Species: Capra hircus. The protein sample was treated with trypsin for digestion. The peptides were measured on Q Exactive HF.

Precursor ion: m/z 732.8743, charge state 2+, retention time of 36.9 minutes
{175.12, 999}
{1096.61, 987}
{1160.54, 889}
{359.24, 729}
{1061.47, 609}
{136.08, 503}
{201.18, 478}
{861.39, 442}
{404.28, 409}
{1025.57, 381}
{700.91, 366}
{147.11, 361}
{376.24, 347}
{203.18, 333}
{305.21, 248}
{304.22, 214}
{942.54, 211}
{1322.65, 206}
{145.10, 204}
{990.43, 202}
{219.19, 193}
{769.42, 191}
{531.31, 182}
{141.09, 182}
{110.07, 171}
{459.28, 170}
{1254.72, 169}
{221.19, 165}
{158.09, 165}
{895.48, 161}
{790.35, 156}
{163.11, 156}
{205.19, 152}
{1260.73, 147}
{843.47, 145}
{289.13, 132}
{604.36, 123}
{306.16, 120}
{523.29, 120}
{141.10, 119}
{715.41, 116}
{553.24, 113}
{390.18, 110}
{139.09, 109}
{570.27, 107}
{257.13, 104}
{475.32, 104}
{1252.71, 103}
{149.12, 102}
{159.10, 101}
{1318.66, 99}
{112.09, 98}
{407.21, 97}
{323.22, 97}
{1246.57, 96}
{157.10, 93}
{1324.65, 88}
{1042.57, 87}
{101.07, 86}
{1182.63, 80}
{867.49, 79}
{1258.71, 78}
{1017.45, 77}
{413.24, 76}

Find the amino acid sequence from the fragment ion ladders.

Precursor m/z = 732.8743, charge = 2+, neutral mass = 1463.734 Da.

For the y series, read from the C-terminus and start from water plus a proton (19.018):
y1 175.12: +156.10 = R
y2 306.16: +131.04 = M
y3 407.21: +101.05 = T
y4 570.27: +163.06 = Y
y6 790.35: +220.08 = a gap that may be G + Y (this step gives no order)
y7 861.39: +71.04 = A
y8 990.43: +129.04 = E
y9 1061.47: +71.04 = A
Gap between the last y ion and the whole peptide (MH+): 403.27 = V with the terminal +304.21

For the b series, read from the N-terminus and start from a proton (1.007):
b1 404.28: +403.27 = V with the terminal +304.21
b2 475.32: +71.04 = A
b3 604.36: +129.04 = E
b? 895.48: +291.12 = a gap that may be Q + Y (this step gives no order)

What the steps support is [+304.2054]-VAEA[220.08 Da]YTMR; they leave the rest open.

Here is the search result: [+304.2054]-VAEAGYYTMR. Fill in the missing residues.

220.08 Da is GY, whose residues add up to 220.085.
Its calculated mass is 1463.739 Da, and the precursor gives 1463.734.

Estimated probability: 99%
Fragment assignments: 112.09 [Imm-R-NH3] | 136.08 [Imm-Y] | 158.09 [y(1)-NH3] | 175.12 [y(1)] | 289.13 [y(2)-NH3] | 305.21 [tag ion] | 306.16 [y(2)] | 390.18 [y(3)-NH3] | 404.28 [b(1)] | 407.21 [y(3)] | 475.32 [b(2)] | 553.24 [y(4)-NH3] | 570.27 [y(4)] | 604.36 [b(3)] | 790.35 [y(6)] | 861.39 [y(7)] | 895.48 [b(6)] | 990.43 [y(8)] | 1061.47 [y(9)]